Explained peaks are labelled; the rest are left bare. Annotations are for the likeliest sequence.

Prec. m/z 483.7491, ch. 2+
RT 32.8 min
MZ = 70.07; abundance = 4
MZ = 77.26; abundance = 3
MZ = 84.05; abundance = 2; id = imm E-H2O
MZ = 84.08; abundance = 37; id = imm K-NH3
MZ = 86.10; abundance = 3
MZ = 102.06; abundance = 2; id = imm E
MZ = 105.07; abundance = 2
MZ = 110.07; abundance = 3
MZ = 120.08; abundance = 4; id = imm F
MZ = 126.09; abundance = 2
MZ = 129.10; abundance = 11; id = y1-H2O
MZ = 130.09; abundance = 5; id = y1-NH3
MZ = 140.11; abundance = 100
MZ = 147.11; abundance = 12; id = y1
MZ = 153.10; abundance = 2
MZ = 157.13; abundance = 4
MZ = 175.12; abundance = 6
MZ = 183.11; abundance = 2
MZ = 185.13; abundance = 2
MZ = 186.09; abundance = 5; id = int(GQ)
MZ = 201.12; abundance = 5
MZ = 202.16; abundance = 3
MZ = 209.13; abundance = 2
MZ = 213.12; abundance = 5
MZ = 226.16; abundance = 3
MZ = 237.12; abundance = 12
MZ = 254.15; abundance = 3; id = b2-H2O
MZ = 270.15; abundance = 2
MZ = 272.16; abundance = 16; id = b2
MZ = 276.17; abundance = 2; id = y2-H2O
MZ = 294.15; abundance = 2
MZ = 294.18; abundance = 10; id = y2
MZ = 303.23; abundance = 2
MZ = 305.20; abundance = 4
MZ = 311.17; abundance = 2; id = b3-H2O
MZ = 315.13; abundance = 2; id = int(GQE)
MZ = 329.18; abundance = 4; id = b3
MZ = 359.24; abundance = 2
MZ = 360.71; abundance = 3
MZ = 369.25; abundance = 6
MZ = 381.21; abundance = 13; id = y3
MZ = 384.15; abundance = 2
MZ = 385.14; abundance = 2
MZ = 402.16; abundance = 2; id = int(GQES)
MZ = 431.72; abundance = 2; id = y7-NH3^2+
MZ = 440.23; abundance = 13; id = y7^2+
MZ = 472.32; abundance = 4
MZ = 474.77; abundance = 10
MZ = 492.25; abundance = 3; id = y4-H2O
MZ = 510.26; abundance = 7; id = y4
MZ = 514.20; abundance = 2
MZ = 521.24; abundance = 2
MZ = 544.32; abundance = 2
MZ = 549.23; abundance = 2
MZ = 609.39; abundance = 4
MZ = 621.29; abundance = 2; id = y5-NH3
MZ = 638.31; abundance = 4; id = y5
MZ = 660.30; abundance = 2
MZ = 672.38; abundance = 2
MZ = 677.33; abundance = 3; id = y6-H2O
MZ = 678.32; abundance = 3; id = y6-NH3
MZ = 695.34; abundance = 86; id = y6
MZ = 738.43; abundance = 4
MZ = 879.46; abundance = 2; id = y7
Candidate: SK[Propionyl]GQESFK
Posterior probability: 0.90
Competing matches: none found
PTMs: propionylation on K2
Molecular formula: C42H67N11O15
Precursor error: +1.9 ppm
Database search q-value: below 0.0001
From protein: Nucleophosmin (NPM1, P06748)
Measured neutral mass: 965.484 Da

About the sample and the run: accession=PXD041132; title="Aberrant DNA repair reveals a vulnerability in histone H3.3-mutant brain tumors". Source organism: Homo sapiens. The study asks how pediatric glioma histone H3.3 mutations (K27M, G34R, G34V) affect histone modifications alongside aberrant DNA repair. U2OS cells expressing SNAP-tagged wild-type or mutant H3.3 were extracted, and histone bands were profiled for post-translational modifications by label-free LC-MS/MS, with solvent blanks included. Recorded for this sample: strain: U2OS; material: cells (histone gel bands from total extract). Cleaved with trypsin. Setup: Q Exactive HF, HCD.